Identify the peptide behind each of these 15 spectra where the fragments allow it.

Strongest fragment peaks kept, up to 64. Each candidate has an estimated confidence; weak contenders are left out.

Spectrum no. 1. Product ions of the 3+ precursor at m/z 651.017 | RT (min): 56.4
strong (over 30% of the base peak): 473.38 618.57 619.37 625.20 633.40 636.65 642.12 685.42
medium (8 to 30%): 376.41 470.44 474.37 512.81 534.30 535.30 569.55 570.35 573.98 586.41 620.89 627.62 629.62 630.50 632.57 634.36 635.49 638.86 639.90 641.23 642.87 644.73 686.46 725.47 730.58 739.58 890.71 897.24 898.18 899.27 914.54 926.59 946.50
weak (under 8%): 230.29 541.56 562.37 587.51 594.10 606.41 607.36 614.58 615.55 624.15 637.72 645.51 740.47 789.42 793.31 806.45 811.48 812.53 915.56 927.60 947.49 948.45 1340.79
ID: [TMT6plex]-QDLVPGSPDDSHPK[TMT6plex] with an M+1 precursor
Probability: 0.99
Peak identities: 376.41 -> y1, 473.38 -> y2, 474.37 -> y2+i, 586.41 -> b3, 618.57 -> b10-H2O²⁺, 627.62 -> b10²⁺, 633.40 -> y10²⁺, 644.73 -> prec-H2O³⁺, 685.42 -> b4, 686.46 -> b4+i, 730.58 -> b12-H2O²⁺ or y12-H2O²⁺, 739.58 -> y12²⁺ or b12²⁺, 811.48 -> a6, 812.53 -> y5, 926.59 -> b7, 1340.79 -> b11

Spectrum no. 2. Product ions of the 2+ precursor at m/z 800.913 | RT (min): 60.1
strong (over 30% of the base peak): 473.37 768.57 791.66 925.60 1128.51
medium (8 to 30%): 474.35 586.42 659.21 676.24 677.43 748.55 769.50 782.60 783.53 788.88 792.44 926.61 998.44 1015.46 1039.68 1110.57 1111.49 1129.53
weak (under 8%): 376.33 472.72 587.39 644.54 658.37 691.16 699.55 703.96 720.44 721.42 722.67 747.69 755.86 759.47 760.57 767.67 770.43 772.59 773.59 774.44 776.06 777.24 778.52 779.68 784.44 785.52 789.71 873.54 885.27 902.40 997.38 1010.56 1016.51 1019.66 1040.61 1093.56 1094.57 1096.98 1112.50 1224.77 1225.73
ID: SC[Carbamidomethyl]EGQNPELLPK[TMT6plex]
Probability: 0.99
Peak identities: 376.33 -> y1, 473.37 -> y2, 474.35 -> y2+i, 586.42 -> y3, 587.39 -> y3+i, 659.21 -> b6-NH3, 676.24 -> b6, 699.55 -> y4, 748.55 -> y11-H2O²⁺, 791.66 -> prec-H2O²⁺, 885.27 -> b8-NH3, 902.40 -> b8, 925.60 -> y6, 926.61 -> y6+i, 997.38 -> b9-H2O, 998.44 -> b9-NH3, 1015.46 -> b9, 1016.51 -> b9+i, 1039.68 -> y7, 1040.61 -> y7+i, 1110.57 -> b10-H2O, 1111.49 -> b10-NH3, 1112.50 -> b10-NH3+i, 1128.51 -> b10, 1129.53 -> b10+i, 1224.77 -> y9

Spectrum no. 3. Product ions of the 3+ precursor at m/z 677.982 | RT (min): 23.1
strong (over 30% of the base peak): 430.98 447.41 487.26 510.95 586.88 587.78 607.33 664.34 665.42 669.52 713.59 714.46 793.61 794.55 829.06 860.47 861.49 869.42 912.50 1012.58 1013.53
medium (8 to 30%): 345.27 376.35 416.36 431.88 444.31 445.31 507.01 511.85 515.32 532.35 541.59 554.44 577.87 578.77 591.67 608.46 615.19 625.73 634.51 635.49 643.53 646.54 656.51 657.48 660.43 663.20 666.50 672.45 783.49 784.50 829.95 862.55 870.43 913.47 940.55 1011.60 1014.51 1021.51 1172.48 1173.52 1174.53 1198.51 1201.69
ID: K[TMT6plex]SC[Carbamidomethyl]C[Carbamidomethyl]SC[Carbamidomethyl]C[Carbamidomethyl]PVGC[Carbamidomethyl]AK[TMT6plex]
Probability: 0.95
Peak identities: 376.35 -> y1, 430.98 -> y6²⁺, 447.41 -> y2, 507.01 -> b6²⁺, 510.95 -> y7²⁺, 577.87 -> b7-H2O²⁺, 586.88 -> b7²⁺, 607.33 -> y3, 608.46 -> y3+i, 634.51 -> y9²⁺, 635.49 -> b8²⁺, 664.34 -> y4, 665.42 -> y4+i, 713.59 -> b10²⁺, 784.50 -> b11-H2O²⁺, 793.61 -> b11²⁺, 829.06 -> b12²⁺, 860.47 -> y6, 861.49 -> y6+i, 1012.58 -> b6, 1013.53 -> b6+i, 1172.48 -> b7, 1173.52 -> b7+i

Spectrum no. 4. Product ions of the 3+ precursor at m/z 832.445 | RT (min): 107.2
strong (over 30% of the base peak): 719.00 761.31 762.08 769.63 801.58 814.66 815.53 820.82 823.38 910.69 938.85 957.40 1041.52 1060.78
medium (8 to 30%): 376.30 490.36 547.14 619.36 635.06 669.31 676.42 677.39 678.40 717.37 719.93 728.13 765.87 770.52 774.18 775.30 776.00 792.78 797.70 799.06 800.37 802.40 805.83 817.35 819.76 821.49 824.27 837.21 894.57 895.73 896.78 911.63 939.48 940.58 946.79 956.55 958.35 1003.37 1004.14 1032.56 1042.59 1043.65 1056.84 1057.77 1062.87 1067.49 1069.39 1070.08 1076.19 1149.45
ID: [TMT6plex]-N[Deamidated]HTLALTETGSVFAFGENK[TMT6plex]
Probability: 0.85
Close rivals: other, 0.15
Peak identities: 376.30 -> y1, 490.36 -> y2, 619.36 -> y3, 635.06 -> b10²⁺, 676.42 -> y4, 677.39 -> y4+i, 678.40 -> b4-H2O or b11²⁺, 719.00 -> b12-H2O²⁺, 728.13 -> b12²⁺, 801.58 -> b13²⁺, 823.38 -> y5, 824.27 -> y5+i, 837.21 -> b14²⁺, 894.57 -> y6, 895.73 -> y6+i, 910.69 -> b15²⁺, 938.85 -> b16²⁺, 957.40 -> y16²⁺, 1041.52 -> y7, 1042.59 -> y7+i, 1060.78 -> b18²⁺, 1076.19 -> y18²⁺

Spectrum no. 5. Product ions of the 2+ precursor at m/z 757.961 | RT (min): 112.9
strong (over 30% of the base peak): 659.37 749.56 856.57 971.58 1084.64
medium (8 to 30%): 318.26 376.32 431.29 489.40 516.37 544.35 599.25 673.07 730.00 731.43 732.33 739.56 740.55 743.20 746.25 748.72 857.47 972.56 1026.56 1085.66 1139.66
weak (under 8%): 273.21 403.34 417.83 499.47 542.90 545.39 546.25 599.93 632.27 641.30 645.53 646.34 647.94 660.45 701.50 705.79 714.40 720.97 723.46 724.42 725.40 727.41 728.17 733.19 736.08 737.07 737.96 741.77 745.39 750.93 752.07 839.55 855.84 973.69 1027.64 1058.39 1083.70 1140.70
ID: GLFIIDPNGVIK[TMT6plex]
Probability: 0.99
Peak identities: 318.26 -> b3, 376.32 -> y1, 403.34 -> a4, 431.29 -> b4, 489.40 -> y2, 516.37 -> a5, 542.90 -> y8²⁺, 544.35 -> b5, 545.39 -> b5+i, 599.25 -> y9²⁺, 641.30 -> b6-H2O, 645.53 -> y4, 646.34 -> y4+i, 659.37 -> b6, 660.45 -> b6+i, 673.07 -> y10²⁺, 748.72 -> prec-H2O²⁺, 839.55 -> y6-NH3, 856.57 -> y6, 857.47 -> y6+i, 971.58 -> y7, 972.56 -> y7+i, 1026.56 -> b10, 1027.64 -> b10+i, 1084.64 -> y8, 1085.66 -> y8+i, 1139.66 -> b11, 1140.70 -> b11+i

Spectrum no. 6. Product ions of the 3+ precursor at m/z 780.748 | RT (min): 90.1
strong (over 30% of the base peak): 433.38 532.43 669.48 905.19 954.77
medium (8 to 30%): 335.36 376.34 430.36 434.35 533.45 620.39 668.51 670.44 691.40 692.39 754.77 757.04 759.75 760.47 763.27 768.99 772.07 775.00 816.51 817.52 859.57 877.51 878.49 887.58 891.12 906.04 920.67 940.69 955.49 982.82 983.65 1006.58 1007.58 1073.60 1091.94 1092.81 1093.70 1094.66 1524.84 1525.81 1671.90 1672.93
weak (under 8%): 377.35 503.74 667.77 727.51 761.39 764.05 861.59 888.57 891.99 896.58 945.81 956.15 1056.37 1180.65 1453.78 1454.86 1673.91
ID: [TMT6plex]-FSGVASVESSSGEAFHVGK[TMT6plex]
Probability: 0.99
Peak identities: 335.36 -> y4²⁺, 376.34 -> y1, 433.38 -> y2, 434.35 -> y2+i, 503.74 -> b8²⁺, 532.43 -> y3, 533.45 -> y3+i, 620.39 -> b4, 667.77 -> y11²⁺, 669.48 -> y4, 670.44 -> y4+i, 691.40 -> b5, 692.39 -> b5+i, 727.51 -> b13²⁺, 760.47 -> b6-H2O, 761.39 -> b6-H2O+i, 763.27 -> b14²⁺, 775.00 -> prec-H2O³⁺, 816.51 -> y5, 817.52 -> y5+i, 859.57 -> b7-H2O, 877.51 -> b7, 878.49 -> b7+i, 887.58 -> y6, 888.57 -> y6+i, 905.19 -> b16²⁺, 954.77 -> b17²⁺, 982.82 -> y18²⁺ or b18²⁺, 1006.58 -> b8, 1007.58 -> b8+i, 1073.60 -> y8, 1093.70 -> b9, 1094.66 -> b9+i, 1180.65 -> b10, 1453.78 -> b13, 1454.86 -> b13+i, 1524.84 -> b14, 1525.81 -> b14+i, 1671.90 -> b15, 1672.93 -> b15+i

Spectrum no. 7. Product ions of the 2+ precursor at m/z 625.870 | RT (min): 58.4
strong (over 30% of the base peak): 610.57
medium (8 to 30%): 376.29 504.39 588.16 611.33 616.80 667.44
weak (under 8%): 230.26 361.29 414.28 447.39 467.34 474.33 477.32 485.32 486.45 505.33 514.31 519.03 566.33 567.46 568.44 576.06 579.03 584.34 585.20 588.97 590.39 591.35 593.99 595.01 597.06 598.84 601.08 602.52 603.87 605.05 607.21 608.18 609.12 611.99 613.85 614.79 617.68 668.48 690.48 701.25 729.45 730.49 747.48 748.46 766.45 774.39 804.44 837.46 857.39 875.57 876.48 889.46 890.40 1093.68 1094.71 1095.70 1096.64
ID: TIAQAVYGAK[TMT6plex]
Probability: 0.99
Peak identities: 376.29 -> y1, 447.39 -> y2, 485.32 -> b5, 504.39 -> y3, 505.33 -> y3+i, 519.03 -> y8²⁺, 566.33 -> b6-H2O, 584.34 -> b6, 585.20 -> b6+i, 616.80 -> prec-H2O²⁺, 667.44 -> y4, 668.48 -> y4+i, 729.45 -> b7-H2O, 747.48 -> b7, 766.45 -> y5, 804.44 -> b8, 837.46 -> y6, 875.57 -> b9, 876.48 -> b9+i

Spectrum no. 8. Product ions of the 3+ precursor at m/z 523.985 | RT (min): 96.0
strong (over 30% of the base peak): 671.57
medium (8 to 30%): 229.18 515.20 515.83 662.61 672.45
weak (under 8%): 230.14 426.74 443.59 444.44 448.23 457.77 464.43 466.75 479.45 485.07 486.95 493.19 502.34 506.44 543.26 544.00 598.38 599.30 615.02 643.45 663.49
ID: LGGSAVISLEGK[TMT6plex]PL
Probability: 0.75
Close rivals: other, 0.25
Peak identities: 229.18 -> y2, 443.59 -> y6²⁺, 486.95 -> y7²⁺, 598.38 -> b7, 599.30 -> b7+i, 643.45 -> y4, 662.61 -> b12-H2O²⁺, 671.57 -> b12²⁺

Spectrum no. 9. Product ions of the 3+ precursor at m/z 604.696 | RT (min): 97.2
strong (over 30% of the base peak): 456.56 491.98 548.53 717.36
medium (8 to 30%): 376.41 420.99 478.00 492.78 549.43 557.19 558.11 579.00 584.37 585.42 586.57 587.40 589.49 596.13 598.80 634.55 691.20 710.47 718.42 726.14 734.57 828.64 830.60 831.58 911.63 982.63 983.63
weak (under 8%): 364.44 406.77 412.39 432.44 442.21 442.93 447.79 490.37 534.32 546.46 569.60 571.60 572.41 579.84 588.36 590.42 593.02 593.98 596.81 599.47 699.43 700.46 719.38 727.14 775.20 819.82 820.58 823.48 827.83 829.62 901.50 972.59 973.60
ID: [TMT6plex]-RPLMLAALN[Deamidated]GLSVAR
Probability: 0.90
Peak identities: 420.99 -> b5²⁺, 456.56 -> b6²⁺, 491.98 -> b7²⁺, 548.53 -> b8²⁺, 584.37 -> y6-H2O, 598.80 -> prec-H2O³⁺, 634.55 -> b10²⁺, 691.20 -> b11²⁺, 710.47 -> b4-NH3, 717.36 -> y7, 718.42 -> y7+i, 734.57 -> b12²⁺, 823.48 -> b5-NH3, 830.60 -> y8, 831.58 -> y8+i, 901.50 -> y9, 911.63 -> b6, 972.59 -> y10, 982.63 -> b7, 983.63 -> b7+i

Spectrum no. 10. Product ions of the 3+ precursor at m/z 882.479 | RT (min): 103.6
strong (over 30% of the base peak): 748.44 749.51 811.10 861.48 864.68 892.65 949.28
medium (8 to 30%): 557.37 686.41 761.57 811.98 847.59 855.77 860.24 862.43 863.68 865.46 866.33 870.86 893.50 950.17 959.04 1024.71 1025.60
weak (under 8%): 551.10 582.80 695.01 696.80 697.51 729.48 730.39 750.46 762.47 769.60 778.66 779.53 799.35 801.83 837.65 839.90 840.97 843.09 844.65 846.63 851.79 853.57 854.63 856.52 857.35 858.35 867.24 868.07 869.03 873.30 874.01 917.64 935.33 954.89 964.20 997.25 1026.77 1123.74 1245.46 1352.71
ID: [TMT6plex]-DK[TMT6plex]M[Oxidation]AEDEVEVYIPQFK[TMT6plex] with an M+1 precursor
Probability: 0.90
Peak identities: 696.80 -> b8²⁺, 730.39 -> y4-H2O, 748.44 -> y4, 749.51 -> y4+i, 761.57 -> b9²⁺, 811.10 -> b10²⁺, 861.48 -> y5, 862.43 -> y5+i, 892.65 -> b11²⁺, 949.28 -> b12²⁺, 1024.71 -> y6, 1025.60 -> y6+i, 1123.74 -> y7

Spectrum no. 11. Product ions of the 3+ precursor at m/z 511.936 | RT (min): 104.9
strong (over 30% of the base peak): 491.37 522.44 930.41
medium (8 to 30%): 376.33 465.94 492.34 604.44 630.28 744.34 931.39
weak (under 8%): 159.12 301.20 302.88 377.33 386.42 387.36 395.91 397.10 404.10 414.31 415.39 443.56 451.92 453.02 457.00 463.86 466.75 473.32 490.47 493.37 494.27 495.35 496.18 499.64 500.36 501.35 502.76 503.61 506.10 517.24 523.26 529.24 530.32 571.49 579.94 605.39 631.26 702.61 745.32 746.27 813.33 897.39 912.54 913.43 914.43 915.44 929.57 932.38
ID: C[Carbamidomethyl]NEIINWLDK[TMT6plex]
Probability: 0.99
Peak identities: 159.12 -> W immonium, 302.88 -> y3²⁺, 376.33 -> y1, 377.33 -> y1+i, 395.91 -> y4²⁺, 453.02 -> y5²⁺, 465.94 -> b7²⁺, 491.37 -> y2, 492.34 -> y2+i, 517.24 -> b4, 522.44 -> b8²⁺, 579.94 -> b9²⁺, 604.44 -> y3, 605.39 -> y3+i, 630.28 -> b5, 631.26 -> b5+i, 744.34 -> b6, 745.32 -> b6+i, 913.43 -> b7-NH3, 930.41 -> b7, 931.39 -> b7+i

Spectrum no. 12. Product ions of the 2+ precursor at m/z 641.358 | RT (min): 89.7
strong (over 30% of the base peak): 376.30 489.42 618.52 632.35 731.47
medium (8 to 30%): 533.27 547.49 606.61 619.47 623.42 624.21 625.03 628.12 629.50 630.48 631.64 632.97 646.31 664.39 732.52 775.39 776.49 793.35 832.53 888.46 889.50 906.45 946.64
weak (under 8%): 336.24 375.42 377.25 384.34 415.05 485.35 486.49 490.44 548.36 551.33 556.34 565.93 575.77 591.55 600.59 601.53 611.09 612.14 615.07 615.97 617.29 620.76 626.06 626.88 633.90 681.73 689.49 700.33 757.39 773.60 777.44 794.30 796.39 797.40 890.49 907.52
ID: MGFGGTLEIK[TMT6plex]
Probability: 0.99
Peak identities: 336.24 -> b3, 376.30 -> y1, 377.25 -> y1+i, 489.42 -> y2, 490.44 -> y2+i, 533.27 -> b6-H2O, 547.49 -> y8²⁺, 551.33 -> b6, 618.52 -> y3, 619.47 -> y3+i, 632.35 -> prec-H2O²⁺, 646.31 -> b7-H2O, 664.39 -> b7, 731.47 -> y4, 732.52 -> y4+i, 775.39 -> b8-H2O, 776.49 -> b8-H2O+i, 793.35 -> b8, 794.30 -> b8+i, 832.53 -> y5, 888.46 -> b9-H2O, 906.45 -> b9, 907.52 -> b9+i, 946.64 -> y7

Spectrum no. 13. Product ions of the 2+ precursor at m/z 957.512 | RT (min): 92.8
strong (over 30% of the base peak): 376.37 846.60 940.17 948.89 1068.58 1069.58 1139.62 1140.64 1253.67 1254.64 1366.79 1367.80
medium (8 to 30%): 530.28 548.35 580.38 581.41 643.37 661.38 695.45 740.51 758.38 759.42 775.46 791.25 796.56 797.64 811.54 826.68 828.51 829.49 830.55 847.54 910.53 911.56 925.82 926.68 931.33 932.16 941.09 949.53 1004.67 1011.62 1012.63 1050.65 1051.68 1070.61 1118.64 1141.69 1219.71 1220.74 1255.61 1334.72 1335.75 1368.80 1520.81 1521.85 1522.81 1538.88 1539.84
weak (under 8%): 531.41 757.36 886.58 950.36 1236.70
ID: VYATILNAGTNTDGFK[TMT6plex]
Probability: 0.99
Peak identities: 376.37 -> y1, 530.28 -> b5-H2O, 548.35 -> b5, 580.38 -> y3, 581.41 -> y3+i, 643.37 -> b6-H2O, 661.38 -> b6, 695.45 -> y4, 740.51 -> y12²⁺, 757.36 -> b7-H2O, 758.38 -> b7-NH3, 759.42 -> b7-NH3+i, 775.46 -> b7, 791.25 -> y13²⁺, 796.56 -> y5, 797.64 -> y5+i, 826.68 -> y14²⁺, 828.51 -> b8-H2O, 829.49 -> b8-NH3, 830.55 -> b8-NH3+i, 846.60 -> b8, 847.54 -> b8+i, 886.58 -> b9-NH3, 910.53 -> y6, 911.56 -> y6+i, 948.89 -> prec-H2O²⁺, 1004.67 -> b10, 1011.62 -> y7, 1012.63 -> y7+i, 1068.58 -> y8, 1069.58 -> y8+i, 1118.64 -> b11, 1139.62 -> y9, 1140.64 -> y9+i, 1219.71 -> b12, 1220.74 -> b12+i, 1236.70 -> y10-NH3, 1253.67 -> y10, 1254.64 -> y10+i, 1334.72 -> b13, 1335.75 -> b13+i, 1366.79 -> y11, 1367.80 -> y11+i, 1520.81 -> b15-H2O, 1521.85 -> b15-NH3, 1522.81 -> b15-NH3+i, 1538.88 -> b15, 1539.84 -> b15+i

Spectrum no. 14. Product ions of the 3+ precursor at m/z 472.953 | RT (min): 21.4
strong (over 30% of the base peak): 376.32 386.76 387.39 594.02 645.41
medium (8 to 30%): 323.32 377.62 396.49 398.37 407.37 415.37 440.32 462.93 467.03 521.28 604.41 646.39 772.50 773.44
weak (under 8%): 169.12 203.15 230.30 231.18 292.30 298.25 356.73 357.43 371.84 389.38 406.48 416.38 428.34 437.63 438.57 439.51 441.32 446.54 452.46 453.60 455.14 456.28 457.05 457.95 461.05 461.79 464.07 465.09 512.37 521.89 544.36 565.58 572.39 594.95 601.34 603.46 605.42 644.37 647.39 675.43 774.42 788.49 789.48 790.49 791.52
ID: TEGK[TMT6plex]PAEVK[TMT6plex]
Probability: 0.99
Peak identities: 203.15 -> a2, 231.18 -> b2, 323.32 -> b4²⁺, 376.32 -> y1, 377.62 -> y6³⁺ or y5-H2O²⁺, 386.76 -> y5²⁺, 396.49 -> y7³⁺, 398.37 -> b6-H2O²⁺, 407.37 -> b6²⁺, 462.93 -> b7-H2O²⁺, 467.03 -> prec-H2O³⁺, 521.28 -> b8²⁺, 594.02 -> y7²⁺, 604.41 -> y3, 605.42 -> y3+i, 645.41 -> b4, 646.39 -> b4+i, 675.43 -> y4, 772.50 -> y5, 773.44 -> y5+i

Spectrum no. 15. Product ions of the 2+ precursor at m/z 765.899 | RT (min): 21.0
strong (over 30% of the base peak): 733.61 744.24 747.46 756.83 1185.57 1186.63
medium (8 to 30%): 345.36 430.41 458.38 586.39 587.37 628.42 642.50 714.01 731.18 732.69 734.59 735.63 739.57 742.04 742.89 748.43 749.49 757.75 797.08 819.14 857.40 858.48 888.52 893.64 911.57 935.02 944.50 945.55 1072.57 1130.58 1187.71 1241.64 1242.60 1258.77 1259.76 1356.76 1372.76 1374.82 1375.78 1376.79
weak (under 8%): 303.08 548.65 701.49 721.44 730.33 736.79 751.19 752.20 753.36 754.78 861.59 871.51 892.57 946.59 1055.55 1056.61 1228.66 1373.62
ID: [TMT6plex]-DLQSSQGGQQPR with an M+1 precursor
Probability: 0.99
Peak identities: 345.36 -> b1, 430.41 -> a2, 458.38 -> b2, 586.39 -> b3, 642.50 -> y6, 756.83 -> prec-H2O²⁺, 857.40 -> y8, 871.51 -> b6-NH3, 888.52 -> b6, 944.50 -> y9, 945.55 -> b7, 946.59 -> b7+i, 1055.55 -> y10-NH3, 1072.57 -> y10, 1130.58 -> b9, 1185.57 -> y11, 1241.64 -> b10-NH3, 1242.60 -> b10-NH3+i, 1258.77 -> b10, 1259.76 -> b10+i

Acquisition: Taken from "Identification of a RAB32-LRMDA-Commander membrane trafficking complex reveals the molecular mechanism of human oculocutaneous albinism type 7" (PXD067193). The sample comes from Homo sapiens. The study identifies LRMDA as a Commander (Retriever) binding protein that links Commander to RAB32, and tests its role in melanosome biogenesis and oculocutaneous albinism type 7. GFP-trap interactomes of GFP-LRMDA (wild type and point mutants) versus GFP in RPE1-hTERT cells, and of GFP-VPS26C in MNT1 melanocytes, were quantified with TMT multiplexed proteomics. Sample conditions: material: GFP-trap pulldown from cultured cells; treatment: GFP-trap pull-down; method: TMT 10plex, high-pH fractionated, SPS-MS3, Proteome Discoverer result file. The protease here was trypsin. The technique used to fragment the peptides was CID. Fragment masses are of low resolution, good to about 0.5 m/z.